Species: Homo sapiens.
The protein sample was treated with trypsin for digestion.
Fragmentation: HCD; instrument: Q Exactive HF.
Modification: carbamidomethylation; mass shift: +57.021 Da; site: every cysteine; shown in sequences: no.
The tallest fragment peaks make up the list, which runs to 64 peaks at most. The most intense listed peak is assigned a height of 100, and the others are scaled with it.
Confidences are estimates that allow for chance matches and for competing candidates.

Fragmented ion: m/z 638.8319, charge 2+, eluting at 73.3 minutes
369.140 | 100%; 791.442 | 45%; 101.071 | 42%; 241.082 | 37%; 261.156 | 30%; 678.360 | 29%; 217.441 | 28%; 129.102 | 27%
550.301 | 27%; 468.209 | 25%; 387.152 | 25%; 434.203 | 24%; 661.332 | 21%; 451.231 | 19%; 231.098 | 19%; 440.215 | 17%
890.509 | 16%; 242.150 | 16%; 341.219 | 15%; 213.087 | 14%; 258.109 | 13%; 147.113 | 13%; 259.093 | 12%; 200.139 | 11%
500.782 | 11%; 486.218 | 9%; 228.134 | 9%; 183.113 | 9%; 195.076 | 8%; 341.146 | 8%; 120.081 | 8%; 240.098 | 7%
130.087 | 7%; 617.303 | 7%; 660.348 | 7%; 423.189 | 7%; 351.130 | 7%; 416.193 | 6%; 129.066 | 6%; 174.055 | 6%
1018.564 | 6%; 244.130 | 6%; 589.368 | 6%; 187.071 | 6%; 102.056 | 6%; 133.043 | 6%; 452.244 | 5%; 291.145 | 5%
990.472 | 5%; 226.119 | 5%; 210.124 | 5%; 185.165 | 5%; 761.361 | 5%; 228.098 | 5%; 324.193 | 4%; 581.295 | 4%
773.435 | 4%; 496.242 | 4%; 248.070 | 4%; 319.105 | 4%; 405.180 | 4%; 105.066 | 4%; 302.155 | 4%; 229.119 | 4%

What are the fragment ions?
369.140 = b(3)-H2O+; 791.442 = y(6)+; 101.071 = immonium Q; 241.082 = b(2)-H2O+; 261.156 = y(2)+; 678.360 = y(5)+; 129.102 = y(1)-H2O+; 550.301 = y(4)+; 468.209 = b(4)-H2O+; 387.152 = b(3)+; 434.203 = y(3)-NH3+; 661.332 = y(5)-NH3+; 451.231 = y(3)+; 231.098 = a(2)+; 890.509 = y(7)+; 242.150 = internal-IQ; 341.219 = internal-QVI; 258.109 = internal-EQ; 147.113 = y(1)+; 259.093 = b(2)+; 200.139 = internal-QV-CO; 486.218 = b(4)+; 228.134 = internal-QV; 240.098 = internal-EQ-H2O; 130.087 = y(1)-NH3+; 1018.564 = y(8)+; 244.130 = y(2)-NH3+; 102.056 = a(1)+; 581.295 = b(5)-H2O+

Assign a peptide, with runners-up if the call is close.
EEQVIQVW(+3.99)NK
Reliability: fairly confident
Alternatives: none found